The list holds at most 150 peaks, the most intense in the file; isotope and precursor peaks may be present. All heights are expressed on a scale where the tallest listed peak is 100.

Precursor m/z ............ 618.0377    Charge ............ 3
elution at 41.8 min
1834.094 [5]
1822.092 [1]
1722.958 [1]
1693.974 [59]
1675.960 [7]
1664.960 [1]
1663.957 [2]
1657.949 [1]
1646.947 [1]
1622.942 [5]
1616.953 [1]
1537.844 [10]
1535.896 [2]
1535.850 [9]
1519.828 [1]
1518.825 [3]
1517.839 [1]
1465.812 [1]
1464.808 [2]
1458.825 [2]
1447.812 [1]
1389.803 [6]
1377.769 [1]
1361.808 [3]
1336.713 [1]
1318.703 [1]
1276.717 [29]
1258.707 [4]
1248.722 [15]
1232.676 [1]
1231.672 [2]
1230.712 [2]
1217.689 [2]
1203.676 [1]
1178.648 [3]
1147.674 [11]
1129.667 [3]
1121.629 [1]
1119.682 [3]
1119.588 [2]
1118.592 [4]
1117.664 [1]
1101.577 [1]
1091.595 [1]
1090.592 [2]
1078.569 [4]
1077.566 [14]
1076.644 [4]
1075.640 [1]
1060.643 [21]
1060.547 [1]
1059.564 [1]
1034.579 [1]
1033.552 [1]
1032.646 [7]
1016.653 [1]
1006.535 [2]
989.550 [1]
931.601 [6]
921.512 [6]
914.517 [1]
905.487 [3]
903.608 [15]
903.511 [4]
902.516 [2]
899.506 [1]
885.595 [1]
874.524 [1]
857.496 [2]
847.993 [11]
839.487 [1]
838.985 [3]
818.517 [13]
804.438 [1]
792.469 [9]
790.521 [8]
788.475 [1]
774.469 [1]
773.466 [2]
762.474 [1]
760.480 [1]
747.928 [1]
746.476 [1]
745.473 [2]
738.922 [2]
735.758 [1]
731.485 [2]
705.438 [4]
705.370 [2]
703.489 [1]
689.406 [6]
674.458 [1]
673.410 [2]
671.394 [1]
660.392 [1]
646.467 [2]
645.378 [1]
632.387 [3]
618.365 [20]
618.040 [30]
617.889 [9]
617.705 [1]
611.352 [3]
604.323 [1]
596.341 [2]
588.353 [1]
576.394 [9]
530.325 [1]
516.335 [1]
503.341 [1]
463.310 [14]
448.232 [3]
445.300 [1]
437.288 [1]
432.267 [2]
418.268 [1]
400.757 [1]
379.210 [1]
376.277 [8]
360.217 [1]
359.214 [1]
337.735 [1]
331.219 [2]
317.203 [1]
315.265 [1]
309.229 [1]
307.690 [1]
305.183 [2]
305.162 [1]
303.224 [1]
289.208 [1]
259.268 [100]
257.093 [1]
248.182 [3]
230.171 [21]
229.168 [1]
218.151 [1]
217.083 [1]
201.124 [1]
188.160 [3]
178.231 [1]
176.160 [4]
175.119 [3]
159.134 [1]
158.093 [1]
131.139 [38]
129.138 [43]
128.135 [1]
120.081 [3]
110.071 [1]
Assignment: [TMT6plex]-SK[TMT6plex]GSIESEISK[TMT6plex], 0.99
Mods: a TMT 6/10/11-plex tag on the N-terminus, a TMT 6/10/11-plex tag on K2 and a TMT 6/10/11-plex tag on K11 | Calculated mass: 1851.0922 Da | Intensity explained: 46% | Cleavages seen: 10 of 10 | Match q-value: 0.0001 | Source protein: Uncharacterized protein YbcI (ybcI, O34380) | Residues: 4-14 | Organism: Bacillus subtilis | Observed mass: 1851.091 Da | Residues whose order the peaks leave open: none
Annotation: 128.135 reporter | 129.138 reporter | 131.139 reporter | 230.171 tag ion | 289.208 a_1 | 317.203 b_1 | 337.735 b_2²⁺ | 376.277 y_1 | 400.757 b_4-H2O²⁺ | 445.300 y_2-H2O | 463.310 y_2 | 576.394 y_3 | 618.040 parent³⁺ | 646.467 a_2 | 674.458 b_2 | 703.489 a_3 | 705.438 y_4 | 731.485 b_3 | 738.922 b_10²⁺ | 790.521 a_4 | 792.469 y_5 | 818.517 b_4 | 903.608 a_5 | 921.512 y_6 | 931.601 b_5 | 1032.646 a_6 | 1060.643 b_6 | 1119.682 a_7 | 1121.629 y_8 | 1129.667 b_7-H2O | 1147.674 b_7 | 1178.648 y_9 | 1248.722 a_8 | 1258.707 b_8-H2O | 1276.717 b_8 | 1361.808 a_9 | 1389.803 b_9 | 1458.825 b_10-H2O | 1535.896 y_10

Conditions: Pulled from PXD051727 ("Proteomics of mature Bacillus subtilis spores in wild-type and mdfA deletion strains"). The sample material stems from Bacillus subtilis PY79. Sample details: strain: PY79; material: mature spores; extract: high pH reversed-phase peptide fraction; fraction: 4. For digestion, trypsin was used. Acquired on Orbitrap Fusion.